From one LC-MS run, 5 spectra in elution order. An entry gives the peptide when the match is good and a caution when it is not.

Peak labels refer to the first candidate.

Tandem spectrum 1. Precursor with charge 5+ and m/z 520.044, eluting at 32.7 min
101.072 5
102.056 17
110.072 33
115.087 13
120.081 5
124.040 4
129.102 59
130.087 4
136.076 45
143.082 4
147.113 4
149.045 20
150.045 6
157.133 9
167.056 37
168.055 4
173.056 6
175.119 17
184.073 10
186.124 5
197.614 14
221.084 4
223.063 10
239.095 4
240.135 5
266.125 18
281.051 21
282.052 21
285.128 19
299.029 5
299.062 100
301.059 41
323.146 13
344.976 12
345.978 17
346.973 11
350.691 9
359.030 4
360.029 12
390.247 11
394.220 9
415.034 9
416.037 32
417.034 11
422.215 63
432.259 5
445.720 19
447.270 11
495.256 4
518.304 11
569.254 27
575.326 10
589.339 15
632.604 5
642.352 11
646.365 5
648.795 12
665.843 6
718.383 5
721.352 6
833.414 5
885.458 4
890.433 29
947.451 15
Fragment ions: {"y1": 175.119, "y3": 390.247, "y4": 518.304, "y5": 589.339, "y6": 718.383, "y6³⁺": 240.135, "y7": 833.414, "y8": 890.433, "y8²⁺": 445.720, "y9²⁺": 495.256, "b2": 266.125, "b3": 323.146, "b4": 422.215, "b5": 569.254, "b5²⁺": 285.128, "y6-H2O²⁺": 350.691, "a4": 394.220, "imm(Q)": 101.072, "imm(E)": 102.056, "imm(H)": 110.072, "imm(Y)": 136.076}
Best match: HQGVM(ox)VGMGQKDC(cam)YVGDEAQSKR (prob. 0.85)
Mods: oxidation on M5 and carbamidomethylation on C13

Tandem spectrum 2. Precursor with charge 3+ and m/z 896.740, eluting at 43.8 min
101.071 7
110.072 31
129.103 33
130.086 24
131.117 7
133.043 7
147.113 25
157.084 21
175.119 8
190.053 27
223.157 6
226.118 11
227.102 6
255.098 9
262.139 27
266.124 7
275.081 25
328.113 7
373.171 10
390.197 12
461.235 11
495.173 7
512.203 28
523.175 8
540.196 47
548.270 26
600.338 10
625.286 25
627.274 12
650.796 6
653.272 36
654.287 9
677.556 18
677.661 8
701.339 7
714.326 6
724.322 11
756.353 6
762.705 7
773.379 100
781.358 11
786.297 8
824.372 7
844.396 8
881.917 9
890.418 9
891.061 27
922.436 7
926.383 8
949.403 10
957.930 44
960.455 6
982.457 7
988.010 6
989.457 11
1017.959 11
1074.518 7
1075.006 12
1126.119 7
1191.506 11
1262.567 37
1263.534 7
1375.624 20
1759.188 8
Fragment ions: {"y1": 147.113, "y2": 262.139, "y3": 390.197, "y4": 461.235, "y5": 548.270, "y7": 773.379, "y17²⁺": 982.457, "y18²⁺": 1017.959, "y19²⁺": 1074.518, "b3": 275.081, "b6": 540.196, "b7": 653.272, "b8": 724.322, "b10": 926.383, "b18²⁺": 957.930, "y1-H2O": 129.103, "y1-NH3": 130.086, "y3-NH3": 373.171, "y5-NH3²⁺": 266.124, "y7-NH3": 756.353, "b4-H2O": 328.113, "b18-NH3²⁺": 949.403, "a1": 133.043, "a6": 512.203, "a7": 625.286, "p-H2O³⁺": 890.418, "int PQ": 226.118, "int PQSAQD": 627.274, "imm(Q)": 101.071, "imm(H)": 110.072}
Best match: C(cam)GGAGHIASDC(cam)KFQRPGDPQSAQDK as its M+1 isotope (prob. 0.90)
Mods: carbamidomethylation on C1 and carbamidomethylation on C11

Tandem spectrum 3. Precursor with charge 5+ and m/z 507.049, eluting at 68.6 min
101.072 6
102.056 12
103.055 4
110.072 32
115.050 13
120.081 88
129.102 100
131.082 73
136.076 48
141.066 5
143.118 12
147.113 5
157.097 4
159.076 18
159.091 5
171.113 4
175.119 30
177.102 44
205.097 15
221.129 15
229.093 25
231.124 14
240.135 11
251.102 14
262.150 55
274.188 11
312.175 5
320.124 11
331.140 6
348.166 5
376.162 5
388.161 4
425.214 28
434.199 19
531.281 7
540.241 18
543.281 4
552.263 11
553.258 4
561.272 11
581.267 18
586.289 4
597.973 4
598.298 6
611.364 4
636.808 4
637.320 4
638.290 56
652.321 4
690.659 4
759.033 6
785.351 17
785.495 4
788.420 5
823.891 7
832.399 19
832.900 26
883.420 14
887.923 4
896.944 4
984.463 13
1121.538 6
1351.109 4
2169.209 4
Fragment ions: {"y1": 175.119, "y2": 262.150, "y3": 425.214, "y4": 540.241, "y7": 883.420, "y8": 984.463, "y9": 1121.538, "y9²⁺": 561.272, "y14²⁺": 832.399, "y15³⁺": 597.973, "y16³⁺": 652.321, "y17³⁺": 690.659, "b2": 159.076, "y9-H2O²⁺": 552.263, "y14-NH3²⁺": 823.891, "y15-NH3²⁺": 887.923, "b2-H2O": 141.066, "b3-H2O": 240.135, "a2": 131.082, "int VG-CO": 129.102, "int AV-CO": 143.118, "int VG": 157.097, "int AV": 171.113, "int GF-CO": 177.102, "int GF": 205.097, "int YS": 251.102, "int GFD": 320.124, "imm(Q)": 101.072, "imm(E)": 102.056, "imm(H)": 110.072, "imm(F)": 120.081, "imm(Y)": 136.076, "y14²⁺ isotope": 832.900}
Best match: SAVGFDYKGEVEKHTSQKDYSR (prob. 0.99)
Mods: none

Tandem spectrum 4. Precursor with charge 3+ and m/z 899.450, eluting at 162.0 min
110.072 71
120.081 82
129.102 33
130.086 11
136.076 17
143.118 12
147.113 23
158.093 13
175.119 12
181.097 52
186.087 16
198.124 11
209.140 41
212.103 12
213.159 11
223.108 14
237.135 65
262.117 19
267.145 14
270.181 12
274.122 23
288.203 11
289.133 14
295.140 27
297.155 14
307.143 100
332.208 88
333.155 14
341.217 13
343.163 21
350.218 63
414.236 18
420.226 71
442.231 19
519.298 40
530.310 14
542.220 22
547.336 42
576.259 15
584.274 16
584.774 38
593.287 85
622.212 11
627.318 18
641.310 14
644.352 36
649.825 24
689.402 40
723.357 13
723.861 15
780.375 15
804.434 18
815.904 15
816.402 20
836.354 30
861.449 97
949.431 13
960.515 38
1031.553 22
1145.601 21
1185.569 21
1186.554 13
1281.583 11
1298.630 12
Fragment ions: {"y1": 147.113, "y2": 307.143, "y3": 420.226, "y4": 519.298, "y6": 689.402, "y7": 804.434, "y8": 861.449, "y9": 960.515, "y10": 1031.553, "b2": 237.135, "b3": 350.218, "y1-H2O": 129.102, "y1-NH3": 130.086, "y2-H2O": 289.133, "b3-H2O": 332.208, "a2": 209.140, "int NP": 212.103, "int VI": 213.159, "int GIV": 270.181, "int LC(cam)": 274.122, "int AVGD": 343.163, "imm(H)": 110.072, "imm(F)": 120.081}
Best match: HVIPMNPNTDDLFK(carb)AVGDGIVLC(cam)K (prob. 0.85)
Mods: carbamylation on K14 and carbamidomethylation on C23

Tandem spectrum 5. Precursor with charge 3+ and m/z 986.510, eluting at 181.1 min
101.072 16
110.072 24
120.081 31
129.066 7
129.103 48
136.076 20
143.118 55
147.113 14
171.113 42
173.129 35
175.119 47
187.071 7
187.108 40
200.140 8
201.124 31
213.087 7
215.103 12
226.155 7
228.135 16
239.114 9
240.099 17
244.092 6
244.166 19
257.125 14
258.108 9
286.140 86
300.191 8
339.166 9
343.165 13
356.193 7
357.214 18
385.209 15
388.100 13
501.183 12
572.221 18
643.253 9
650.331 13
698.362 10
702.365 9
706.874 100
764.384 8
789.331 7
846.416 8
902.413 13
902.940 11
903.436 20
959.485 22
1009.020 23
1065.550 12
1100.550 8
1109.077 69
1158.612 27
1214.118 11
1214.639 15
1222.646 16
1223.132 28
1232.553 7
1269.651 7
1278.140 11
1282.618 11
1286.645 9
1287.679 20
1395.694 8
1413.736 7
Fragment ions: {"y1": 175.119, "y5": 702.365, "y10²⁺": 650.331, "y11²⁺": 706.874, "y12²⁺": 764.384, "y14²⁺": 902.940, "y15²⁺": 959.485, "y16²⁺": 1009.020, "y17²⁺": 1065.550, "y18²⁺": 1109.077, "y19²⁺": 1158.612, "y20²⁺": 1223.132, "b2": 171.113, "b3": 286.140, "b4": 385.209, "y11-NH3²⁺": 698.362, "y20-H2O²⁺": 1214.118, "b13-NH3": 1413.736, "a2": 143.118, "a4": 357.214, "int SL-CO": 173.129, "int VS": 187.108, "int VQ-CO": 200.140, "int SL": 201.124, "int DV": 215.103, "int VQ": 228.135, "int EN": 244.092, "int QQ(deam)": 258.108, "int VSL": 300.191, "int DVQ": 343.165, "imm(Q)": 101.072, "imm(H)": 110.072, "imm(Y)": 136.076, "y14²⁺ isotope": 903.436}
Best match: GIDVQQ(deam)VSLVINYDLPTNRENYIHR (prob. 0.60); GIDVQ(deam)QVSLVINYDLPTNRENYIHR (prob. 0.25); GIDVQQVSLVINYDLPTNRENYIHR as its M+1 isotope (prob. 0.15)

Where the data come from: Taxon: Homo sapiens. The study maps proteome changes in primary human peripheral blood mononuclear cells upon inflammatory stimulation and subsequent dexamethasone treatment. This dataset holds the nuclear protein fraction of untreated control cells from three donors, each split into four fractions and measured twice. Conditions of this sample: material: peripheral blood mononuclear cells; treatment: untreated control; extract: nuclear proteins; method: Q Exactive LC-MS/MS. The peptides come from proteins digested with trypsin. Fragmentation type: HCD.